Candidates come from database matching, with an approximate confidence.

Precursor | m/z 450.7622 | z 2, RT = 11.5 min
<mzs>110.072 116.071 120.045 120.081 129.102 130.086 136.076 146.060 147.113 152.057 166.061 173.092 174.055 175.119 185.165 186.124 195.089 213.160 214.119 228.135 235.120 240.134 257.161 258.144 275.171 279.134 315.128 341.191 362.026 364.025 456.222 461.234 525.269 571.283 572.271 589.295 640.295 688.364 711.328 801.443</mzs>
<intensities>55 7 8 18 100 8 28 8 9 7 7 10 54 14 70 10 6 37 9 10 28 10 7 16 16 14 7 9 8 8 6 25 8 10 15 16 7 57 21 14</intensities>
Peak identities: 147.113 -> y1+, 275.171 -> y2+, 461.234 -> y4+, 589.295 -> y5+, 688.364 -> y6+, 801.443 -> y7+, 213.160 -> b2+, 129.102 -> y1-H2O+, 130.086 -> y1-NH3+, 257.161 -> y2-H2O+, 258.144 -> y2-NH3+, 571.283 -> y5-H2O+, 572.271 -> y5-NH3+, 185.165 -> a2+, 315.128 -> internal QGE
Candidate: VLVQGEQK
Reliability: 99%
Modifications: none | Mass error: +2.5 ppm | Share of listed intensity explained: 53%

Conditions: The protease here was trypsin. The instrument in this experiment was Q Exactive; ions were fragmented by HCD.